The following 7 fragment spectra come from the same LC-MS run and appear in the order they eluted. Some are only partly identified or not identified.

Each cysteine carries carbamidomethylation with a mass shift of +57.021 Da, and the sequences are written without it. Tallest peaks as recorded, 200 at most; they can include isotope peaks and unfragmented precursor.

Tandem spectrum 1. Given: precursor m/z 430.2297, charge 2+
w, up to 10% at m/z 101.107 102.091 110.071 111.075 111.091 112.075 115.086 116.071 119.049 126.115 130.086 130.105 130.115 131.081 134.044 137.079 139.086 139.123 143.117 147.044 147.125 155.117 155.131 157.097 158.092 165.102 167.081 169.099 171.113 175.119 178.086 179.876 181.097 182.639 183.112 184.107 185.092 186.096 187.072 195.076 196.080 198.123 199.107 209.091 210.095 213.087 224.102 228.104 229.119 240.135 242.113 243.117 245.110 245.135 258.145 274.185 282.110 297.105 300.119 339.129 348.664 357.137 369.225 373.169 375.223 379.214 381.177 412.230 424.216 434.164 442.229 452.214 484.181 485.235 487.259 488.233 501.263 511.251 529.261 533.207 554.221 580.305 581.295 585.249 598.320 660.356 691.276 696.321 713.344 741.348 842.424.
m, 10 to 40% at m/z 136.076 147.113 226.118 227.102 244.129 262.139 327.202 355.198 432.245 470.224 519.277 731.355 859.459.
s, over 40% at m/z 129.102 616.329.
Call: KDPSGLDK
How sure: almost certain, 99%
Modified residues: none
Cleavages seen: 7 of 7
Observed mass: 858.445 Da
Order taken from the database: none
Ion assignments: 147.113 (y1 +K); 262.139 (y2 +D); 375.223 (y3 +L); 432.245 (y4 +G); 519.277 (y5 +S); 616.329 (y6 +P); 731.355 (y7 +D); 244.129 (b2 +KD); 485.235 (b5 +PSG); 598.320 (b6 +L); 713.344 (b7 +D); 129.102 (y1-H2O); 130.086 (y1-NH3); 245.110 (y2-NH3); 501.263 (y5-H2O); 226.118 (b2-H2O); 227.102 (b2-NH3); 580.305 (b6-H2O); 581.295 (b6-NH3); 696.321 (b7-NH3); 348.664 (b7-NH3++); 101.107 (a1); 143.117 (internal GL-CO); 157.097 (internal PS-CO); 167.081 (internal PS-H2O); 171.113 (internal GL); 185.092 (internal PS); 213.087 (internal DP); 224.102 (internal PSG-H2O); 229.119 (internal LD); 240.135 (internal SGL-H2O); 242.113 (internal PSG); 258.145 (internal SGL); 282.110 (internal DPS-H2O); 300.119 (internal DPS); 355.198 (internal PSGL); 357.137 (internal DPSG); 373.169 (internal SGLD); 470.224 (internal PSGLD); 130.105 (y1-H2O isotope); 186.096 (internal PS isotope); 228.104 (b2-NH3 isotope); 243.117 (internal PSG isotope); 245.135 (b2 isotope)

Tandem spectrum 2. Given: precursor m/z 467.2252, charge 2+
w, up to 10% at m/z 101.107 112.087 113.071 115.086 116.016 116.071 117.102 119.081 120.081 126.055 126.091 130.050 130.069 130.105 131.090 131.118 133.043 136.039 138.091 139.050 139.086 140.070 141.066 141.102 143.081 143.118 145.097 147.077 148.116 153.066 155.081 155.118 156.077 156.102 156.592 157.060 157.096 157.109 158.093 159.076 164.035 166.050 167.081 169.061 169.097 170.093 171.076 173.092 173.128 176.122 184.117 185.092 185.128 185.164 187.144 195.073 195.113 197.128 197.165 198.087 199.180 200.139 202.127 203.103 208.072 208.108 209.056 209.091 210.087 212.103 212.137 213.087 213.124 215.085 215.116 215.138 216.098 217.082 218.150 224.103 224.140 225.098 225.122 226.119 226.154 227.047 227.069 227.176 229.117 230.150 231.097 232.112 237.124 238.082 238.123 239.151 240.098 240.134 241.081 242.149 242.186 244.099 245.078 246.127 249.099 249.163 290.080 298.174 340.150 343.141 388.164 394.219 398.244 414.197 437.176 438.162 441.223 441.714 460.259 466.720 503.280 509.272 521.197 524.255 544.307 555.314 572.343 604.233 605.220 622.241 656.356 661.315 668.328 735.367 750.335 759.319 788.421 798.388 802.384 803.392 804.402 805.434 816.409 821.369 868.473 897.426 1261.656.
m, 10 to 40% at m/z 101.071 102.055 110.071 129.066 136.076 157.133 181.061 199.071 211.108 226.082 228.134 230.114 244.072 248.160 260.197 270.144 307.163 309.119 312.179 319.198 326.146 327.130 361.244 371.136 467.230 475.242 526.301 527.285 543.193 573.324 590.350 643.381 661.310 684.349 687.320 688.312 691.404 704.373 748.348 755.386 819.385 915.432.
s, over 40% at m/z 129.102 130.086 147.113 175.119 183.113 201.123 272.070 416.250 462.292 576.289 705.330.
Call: EVETYHR
How sure: almost certain, 99%
Modified residues: none
Cleavages seen: 6 of 6
Observed mass: 932.436 Da
Order taken from the database: none
Ion assignments: 175.119 (y1 +R); 312.179 (y2 +H); 475.242 (y3 +Y); 576.289 (y4 +T); 705.330 (y5 +E); 804.402 (y6 +V); 229.117 (b2 +EV); 157.109 (y1-H2O); 158.093 (y1-NH3); 687.320 (y5-H2O); 688.312 (y5-NH3); 211.108 (b2-H2O); 340.150 (b3-H2O); 102.055 (a1); 201.123 (a2); 110.071 (imm. H); 112.087 (imm. R-NH3); 136.076 (imm. Y); 176.122 (y1 isotope); 202.127 (a2 isotope)

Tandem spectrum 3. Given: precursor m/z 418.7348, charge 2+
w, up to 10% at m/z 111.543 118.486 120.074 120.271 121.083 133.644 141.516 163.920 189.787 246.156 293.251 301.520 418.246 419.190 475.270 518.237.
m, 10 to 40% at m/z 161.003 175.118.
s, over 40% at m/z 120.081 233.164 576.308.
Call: FITQTAR
How sure: highly likely, 95%
Modified residues: none
Cleavages seen: 4 of 6
Observed mass: 835.455 Da
Order taken from the database: F1-I2, Q4-T5
Ion assignments: 175.118 (y1 +R); 246.156 (y2 +A); 475.270 (y4 +QT); 576.308 (y5 +T); 233.164 (a2); 120.081 (imm. F); 121.083 (imm. F isotope)

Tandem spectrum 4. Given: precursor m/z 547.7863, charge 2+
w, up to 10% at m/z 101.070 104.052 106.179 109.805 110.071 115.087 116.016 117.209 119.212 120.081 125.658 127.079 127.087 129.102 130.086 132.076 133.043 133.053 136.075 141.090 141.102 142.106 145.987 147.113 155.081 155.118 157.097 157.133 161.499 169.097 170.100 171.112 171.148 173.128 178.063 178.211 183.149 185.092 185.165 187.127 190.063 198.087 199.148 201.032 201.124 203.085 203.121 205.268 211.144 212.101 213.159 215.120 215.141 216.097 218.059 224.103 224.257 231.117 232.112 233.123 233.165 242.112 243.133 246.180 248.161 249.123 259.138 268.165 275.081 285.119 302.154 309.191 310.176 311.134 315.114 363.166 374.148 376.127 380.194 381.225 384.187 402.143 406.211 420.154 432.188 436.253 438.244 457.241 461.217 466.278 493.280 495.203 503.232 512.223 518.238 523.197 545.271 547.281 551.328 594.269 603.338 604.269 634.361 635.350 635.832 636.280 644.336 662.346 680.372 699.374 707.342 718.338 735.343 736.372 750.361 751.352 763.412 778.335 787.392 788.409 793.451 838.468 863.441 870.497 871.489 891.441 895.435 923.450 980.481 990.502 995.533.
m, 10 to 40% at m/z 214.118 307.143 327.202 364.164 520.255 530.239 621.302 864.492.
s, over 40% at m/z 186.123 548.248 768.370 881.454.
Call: NVIFTNCVK
How sure: almost certain, 99%
Modified residues: only the fixed ones
Cleavages seen: 7 of 8
Observed mass: 1093.558 Da
Order taken from the database: N1-V2
Ion assignments: 147.113 (y1 +K); 246.180 (y2 +V); 406.211 (y3 +C); 520.255 (y4 +N); 621.302 (y5 +T); 768.370 (y6 +F); 881.454 (y7 +I); 214.118 (b2 +NV); 327.202 (b3 +I); 129.102 (y1-H2O); 130.086 (y1-NH3); 503.232 (y4-NH3); 604.269 (y5-NH3); 750.361 (y6-H2O); 863.441 (y7-H2O); 309.191 (b3-H2O); 310.176 (b3-NH3); 457.241 (b4-NH3); 186.123 (a2); 185.165 (internal VI-CO); 198.087 (internal TN-H2O); 213.159 (internal VI); 216.097 (internal TN); 249.123 (internal FT); 275.081 (internal NC); 363.166 (internal FTN); 374.148 (internal NCV); 376.127 (internal TNC); 523.197 (internal FTNC); 120.081 (imm. F); 133.043 (imm. C(cam)); 187.127 (a2 isotope); 215.120 (b2 isotope)

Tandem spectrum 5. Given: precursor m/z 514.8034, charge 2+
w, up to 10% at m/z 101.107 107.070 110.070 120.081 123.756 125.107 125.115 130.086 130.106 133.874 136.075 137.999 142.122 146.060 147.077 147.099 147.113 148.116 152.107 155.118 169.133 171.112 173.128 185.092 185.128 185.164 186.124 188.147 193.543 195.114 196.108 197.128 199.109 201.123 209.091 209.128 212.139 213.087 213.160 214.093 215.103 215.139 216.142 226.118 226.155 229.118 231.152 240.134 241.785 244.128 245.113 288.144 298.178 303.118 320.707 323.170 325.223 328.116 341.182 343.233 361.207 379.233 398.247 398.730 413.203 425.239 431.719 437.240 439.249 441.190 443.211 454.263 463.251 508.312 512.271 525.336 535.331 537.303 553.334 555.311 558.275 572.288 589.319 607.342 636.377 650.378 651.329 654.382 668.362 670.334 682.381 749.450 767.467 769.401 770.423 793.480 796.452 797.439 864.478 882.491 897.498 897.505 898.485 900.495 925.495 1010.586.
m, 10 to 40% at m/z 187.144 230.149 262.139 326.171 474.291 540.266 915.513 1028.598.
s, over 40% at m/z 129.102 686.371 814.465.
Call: KSPELVLDK
How sure: more likely than not, 75%
Observed mass: 1027.592 Da
Ion assignments: 147.113 (y1 +K); 262.139 (y2 +D); 474.291 (y4 +VL); 900.495 (y8); 555.311 (b5); 654.382 (b6 +V); 767.467 (b7 +L); 882.491 (b8 +D); 129.102 (y1-H2O); 130.086 (y1-NH3); 244.128 (y2-H2O); 245.113 (y2-NH3); 398.730 (y7-NH3++); 199.109 (b2-NH3); 537.303 (b5-H2O); 749.450 (b7-H2O); 864.478 (b8-H2O); 101.107 (a1); 1028.598 (parent); 130.106 (y1-H2O isotope); 148.116 (y1 isotope)

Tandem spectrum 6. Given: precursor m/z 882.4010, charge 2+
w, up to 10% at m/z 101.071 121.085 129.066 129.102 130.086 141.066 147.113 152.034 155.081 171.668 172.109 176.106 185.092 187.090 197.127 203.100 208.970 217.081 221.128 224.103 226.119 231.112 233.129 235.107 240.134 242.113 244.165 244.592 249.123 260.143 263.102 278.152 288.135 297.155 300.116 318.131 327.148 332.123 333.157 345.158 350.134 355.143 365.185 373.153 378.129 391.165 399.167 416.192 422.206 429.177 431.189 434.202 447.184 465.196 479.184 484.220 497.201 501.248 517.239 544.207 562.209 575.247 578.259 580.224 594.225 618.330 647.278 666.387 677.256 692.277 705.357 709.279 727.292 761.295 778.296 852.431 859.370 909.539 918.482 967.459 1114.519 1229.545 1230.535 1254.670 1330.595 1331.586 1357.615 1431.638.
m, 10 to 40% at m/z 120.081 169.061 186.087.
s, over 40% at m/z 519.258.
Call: GQFTTDFDFSVPGSMK
How sure: almost certain, 99%
Modified residues: none
Cleavages seen: 14 of 15
Observed mass: 1762.787 Da
Order taken from the database: G1-Q2
Ion assignments: 147.113 (y1 +K); 278.152 (y2 +M); 365.185 (y3 +S); 422.206 (y4 +G); 519.258 (y5 +P); 618.330 (y6 +V); 705.357 (y7 +S); 852.431 (y8 +F); 967.459 (y9 +D); 1114.519 (y10 +F); 1229.545 (y11 +D); 1330.595 (y12 +T); 1431.638 (y13 +T); 186.087 (b2 +GQ); 333.157 (b3 +F); 434.202 (b4 +T); 129.102 (y1-H2O); 130.086 (y1-NH3); 260.143 (y2-H2O); 501.248 (y5-H2O); 169.061 (b2-NH3); 416.192 (b4-H2O); 517.239 (b5-H2O); 155.081 (internal PG); 185.092 (internal TT-H2O); 197.127 (internal VP); 203.100 (internal TT); 217.081 (internal TD); 221.128 (internal FT-CO); 224.103 (internal PGS-H2O); 231.112 (internal FT-H2O); 235.107 (internal FS); 242.113 (internal PGS); 249.123 (internal FT); 263.102 (internal DF); 300.116 (internal TTD-H2O); 318.131 (internal TTD); 332.123 (internal DFS-H2O); 350.134 (internal DFS); 373.153 (internal PGSM); 378.129 (internal DFD); 465.196 (internal FTTD); 497.201 (internal FDFS); 101.071 (imm. Q); 120.081 (imm. F); 121.085 (imm. F isotope); 187.090 (b2 isotope)

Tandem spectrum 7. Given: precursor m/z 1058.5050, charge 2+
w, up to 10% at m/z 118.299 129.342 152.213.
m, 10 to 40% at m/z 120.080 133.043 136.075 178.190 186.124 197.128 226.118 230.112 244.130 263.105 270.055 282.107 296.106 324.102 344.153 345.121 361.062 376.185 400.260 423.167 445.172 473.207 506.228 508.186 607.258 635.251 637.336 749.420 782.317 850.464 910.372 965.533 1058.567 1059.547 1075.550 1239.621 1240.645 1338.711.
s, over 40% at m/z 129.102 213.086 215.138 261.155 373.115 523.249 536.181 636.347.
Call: ELPDCYVFQNTIIFDNK
How sure: almost certain, 99%
Modified residues: only the fixed ones
Cleavages seen: 8 of 16
Observed mass: 2114.995 Da
Order taken from the database: E1-Y6, F8-N10, N16-K17
Ion assignments: 261.155 (y2 +NK); 376.185 (y3 +D); 523.249 (y4 +F); 636.347 (y5 +I); 749.420 (y6 +I); 850.464 (y7 +T); 1239.621 (y10 +FQN); 1338.711 (y11 +V); 129.102 (y1-H2O); 244.130 (y2-NH3); 506.228 (y4-NH3); 1075.550 (y9-NH3); 215.138 (a2); 344.153 (internal QNT); 373.115 (internal PDC); 423.167 (internal CYV); 536.181 (internal PDCY); 635.251 (internal PDCYV); 782.317 (internal PDCYVF); 120.080 (imm. F); 133.043 (imm. C(cam)); 136.075 (imm. Y)

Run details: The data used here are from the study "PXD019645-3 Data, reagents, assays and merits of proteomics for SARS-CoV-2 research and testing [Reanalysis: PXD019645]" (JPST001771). Conditions of this sample: material: cells. Digestion enzyme: trypsin. MS instrument: Orbitrap Fusion Lumos.